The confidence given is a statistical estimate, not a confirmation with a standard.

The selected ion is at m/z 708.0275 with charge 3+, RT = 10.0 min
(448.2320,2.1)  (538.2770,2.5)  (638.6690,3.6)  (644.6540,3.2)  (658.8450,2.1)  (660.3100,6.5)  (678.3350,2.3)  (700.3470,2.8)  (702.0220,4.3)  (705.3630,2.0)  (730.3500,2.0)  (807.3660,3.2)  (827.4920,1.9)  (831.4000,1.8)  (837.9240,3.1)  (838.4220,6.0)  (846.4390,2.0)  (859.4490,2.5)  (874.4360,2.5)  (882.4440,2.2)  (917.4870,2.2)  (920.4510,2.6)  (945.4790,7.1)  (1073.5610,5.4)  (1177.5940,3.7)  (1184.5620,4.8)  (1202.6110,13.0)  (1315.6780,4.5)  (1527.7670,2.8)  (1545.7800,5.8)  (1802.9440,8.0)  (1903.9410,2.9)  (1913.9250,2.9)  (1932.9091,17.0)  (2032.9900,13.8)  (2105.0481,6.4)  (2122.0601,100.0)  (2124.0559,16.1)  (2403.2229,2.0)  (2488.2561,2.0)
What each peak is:
mz,ion
448.2320,y4
807.3660,y7
920.4510,y8
1177.5940,y10
660.3100,b5
874.4360,b7
945.4790,b8
1073.5610,b9
1202.6110,b10
1315.6780,b11
1545.7800,b13
837.9240,b14(2+)
1802.9440,b15
2032.9900,b17
700.3470,b12-17(2+)
1527.7670,b13-18
1913.9250,b16-18
846.4390,a7
702.0220,precursor-18(3+)
2122.0601,precursor
838.4220,b14(2+)+i
Top candidate: REKMDLTAKELTEEKETA
Certainty: firm
Could also be: n/a
PTMs: none
Mass error: -0.8 ppm
Bond coverage: 10 of 17
Measured neutral mass: 2121.061 Da
Order not fixed by the main ion series: R1-D5, L6-T7, T12-E13, E16-T17

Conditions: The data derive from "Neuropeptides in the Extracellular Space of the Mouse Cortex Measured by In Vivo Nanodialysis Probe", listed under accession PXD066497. Species of origin: Mus musculus. The experiment did not involve protease digestion of the sample. For these measurements the instrument was timsTOF Pro.